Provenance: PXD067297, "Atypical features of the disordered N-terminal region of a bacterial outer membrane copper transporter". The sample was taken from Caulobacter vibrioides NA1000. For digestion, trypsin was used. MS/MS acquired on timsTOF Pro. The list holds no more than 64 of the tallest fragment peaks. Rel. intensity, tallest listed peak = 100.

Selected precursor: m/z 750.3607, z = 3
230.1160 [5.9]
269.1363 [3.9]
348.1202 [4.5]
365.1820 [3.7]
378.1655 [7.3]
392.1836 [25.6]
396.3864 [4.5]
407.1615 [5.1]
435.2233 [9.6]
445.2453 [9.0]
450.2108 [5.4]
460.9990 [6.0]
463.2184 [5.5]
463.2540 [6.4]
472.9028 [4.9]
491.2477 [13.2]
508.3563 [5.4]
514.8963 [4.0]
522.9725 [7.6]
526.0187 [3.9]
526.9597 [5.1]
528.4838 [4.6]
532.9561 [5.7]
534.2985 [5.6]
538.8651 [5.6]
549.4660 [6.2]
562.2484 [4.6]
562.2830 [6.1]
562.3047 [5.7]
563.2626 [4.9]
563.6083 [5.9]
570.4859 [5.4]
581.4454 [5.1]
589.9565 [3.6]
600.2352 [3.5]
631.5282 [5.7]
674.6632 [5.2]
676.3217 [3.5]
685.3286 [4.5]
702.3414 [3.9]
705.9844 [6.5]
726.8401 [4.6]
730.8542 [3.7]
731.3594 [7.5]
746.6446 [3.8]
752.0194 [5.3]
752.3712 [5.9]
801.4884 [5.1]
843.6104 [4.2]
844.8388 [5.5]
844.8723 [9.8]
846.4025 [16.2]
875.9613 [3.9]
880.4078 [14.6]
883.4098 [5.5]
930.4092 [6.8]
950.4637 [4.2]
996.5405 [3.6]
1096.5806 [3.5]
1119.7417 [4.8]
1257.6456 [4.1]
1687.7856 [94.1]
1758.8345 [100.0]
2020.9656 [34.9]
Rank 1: LDYVAPMNQEHAFC[+57.0215]LAIEK, tentative, 60%
Peaks accounted for:
1687.79: y14
1758.83: y15 +A
2020.97: y17 +YV
392.18: b3 +LDY
491.25: b4 +V
562.28: b5 +A
676.32: b12-H2O²⁺
463.25: a4
378.17: int DYV